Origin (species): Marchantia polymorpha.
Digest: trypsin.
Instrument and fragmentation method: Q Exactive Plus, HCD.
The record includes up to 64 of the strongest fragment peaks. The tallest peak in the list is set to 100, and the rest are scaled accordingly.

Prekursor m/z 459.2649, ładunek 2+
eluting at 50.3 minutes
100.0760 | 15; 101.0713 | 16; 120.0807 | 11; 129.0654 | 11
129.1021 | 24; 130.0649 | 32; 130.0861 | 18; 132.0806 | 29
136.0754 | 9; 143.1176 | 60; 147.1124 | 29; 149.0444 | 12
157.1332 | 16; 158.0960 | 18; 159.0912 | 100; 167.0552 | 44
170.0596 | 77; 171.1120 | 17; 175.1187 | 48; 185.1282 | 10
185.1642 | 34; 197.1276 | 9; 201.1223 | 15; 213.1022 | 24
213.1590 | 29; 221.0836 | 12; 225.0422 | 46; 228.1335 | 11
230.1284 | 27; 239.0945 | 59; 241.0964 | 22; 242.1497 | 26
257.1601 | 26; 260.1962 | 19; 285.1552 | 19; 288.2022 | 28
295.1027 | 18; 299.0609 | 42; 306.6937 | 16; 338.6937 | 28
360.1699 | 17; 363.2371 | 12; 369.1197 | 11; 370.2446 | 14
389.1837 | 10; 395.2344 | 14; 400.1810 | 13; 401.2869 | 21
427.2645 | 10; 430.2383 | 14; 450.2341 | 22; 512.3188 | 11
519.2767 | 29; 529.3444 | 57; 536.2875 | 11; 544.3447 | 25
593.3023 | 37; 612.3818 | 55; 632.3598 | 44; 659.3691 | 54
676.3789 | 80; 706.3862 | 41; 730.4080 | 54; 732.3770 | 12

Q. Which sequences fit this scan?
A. AGIM[+15.9949]QIIR (high)

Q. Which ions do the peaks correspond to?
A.
- a2, 101.0713
- b2, 129.0654
- y1, 175.1187
- b3, 242.1497
- y2, 288.2022
- y5-CH4SO++, 306.6937
- y5++, 338.6937
- y6-CH4SO++, 363.2371
- b4, 389.1837
- y6++, 395.2344
- y3, 401.2869
- precursor-CH4SO++, 427.2645
- y4-NH3, 512.3188
- y4, 529.3444
- y5-CH4SO, 612.3818
- y5, 676.3789

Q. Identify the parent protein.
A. Uncharacterized protein (AXG93_2015s1250, A0A176W2V6), residues 196 to 203; it is shared, with other genes numbering 1.

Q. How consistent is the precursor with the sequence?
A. m/z calculated: 459.2655. Resulting error: -1.3 ppm.